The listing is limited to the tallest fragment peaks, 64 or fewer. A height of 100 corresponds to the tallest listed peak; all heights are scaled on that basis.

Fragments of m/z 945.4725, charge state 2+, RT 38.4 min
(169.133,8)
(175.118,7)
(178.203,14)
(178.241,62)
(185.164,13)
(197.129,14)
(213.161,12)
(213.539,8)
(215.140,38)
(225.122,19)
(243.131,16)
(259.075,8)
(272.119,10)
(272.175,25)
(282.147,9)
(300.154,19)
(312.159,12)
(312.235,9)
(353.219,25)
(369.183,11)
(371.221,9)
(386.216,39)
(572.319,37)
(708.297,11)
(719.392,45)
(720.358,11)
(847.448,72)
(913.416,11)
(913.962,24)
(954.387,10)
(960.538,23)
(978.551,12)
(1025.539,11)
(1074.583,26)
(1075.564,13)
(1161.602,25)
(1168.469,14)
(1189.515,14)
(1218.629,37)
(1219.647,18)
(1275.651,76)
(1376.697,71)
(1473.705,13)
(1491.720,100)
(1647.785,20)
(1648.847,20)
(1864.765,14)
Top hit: EIGVDTGGSNIQFSVNPR
Conf.: 99%
Lower-ranked matches: none close
Mods: none
Calculated mass: 1888.9279 Da
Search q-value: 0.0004
Source protein: Uncharacterized protein (I4F81_009660, A0ACC3CA78)
Residues: 283-300
Fragment ions:
(169.133,8) "unassigned"
(175.118,7) "y1"
(178.203,14) "unassigned"
(178.241,62) "unassigned"
(185.164,13) "unassigned"
(197.129,14) "unassigned"
(213.161,12) "unassigned"
(213.539,8) "unassigned"
(215.140,38) "a2"
(225.122,19) "b2-H2O"
(243.131,16) "b2"
(259.075,8) "unassigned"
(272.119,10) "unassigned"
(272.175,25) "y2"
(282.147,9) "b3-H2O"
(300.154,19) "b3"
(312.159,12) "unassigned"
(312.235,9) "unassigned"
(353.219,25) "unassigned"
(369.183,11) "y3-NH3"
(371.221,9) "unassigned"
(386.216,39) "y3"
(572.319,37) "y5"
(708.297,11) "unassigned"
(719.392,45) "y6"
(720.358,11) "unassigned"
(847.448,72) "y7"
(913.416,11) "unassigned"
(913.962,24) "unassigned"
(954.387,10) "unassigned"
(960.538,23) "y8"
(978.551,12) "unassigned"
(1025.539,11) "unassigned"
(1074.583,26) "y9"
(1075.564,13) "unassigned"
(1161.602,25) "y10"
(1168.469,14) "unassigned"
(1189.515,14) "unassigned"
(1218.629,37) "y11"
(1219.647,18) "unassigned"
(1275.651,76) "y12"
(1376.697,71) "y13"
(1473.705,13) "y14-H2O"
(1491.720,100) "y14"
(1647.785,20) "y16"
(1648.847,20) "unassigned"
(1864.765,14) "unassigned"

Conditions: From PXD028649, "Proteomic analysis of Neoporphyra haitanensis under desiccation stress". Sample source (organism): Pyropia haitanensis. Sample conditions: material: thalli; treatment: desiccation to 5% relative water content. Digestion of the proteins employed trypsin. Which instrument and fragmentation? Orbitrap Fusion Lumos and HCD.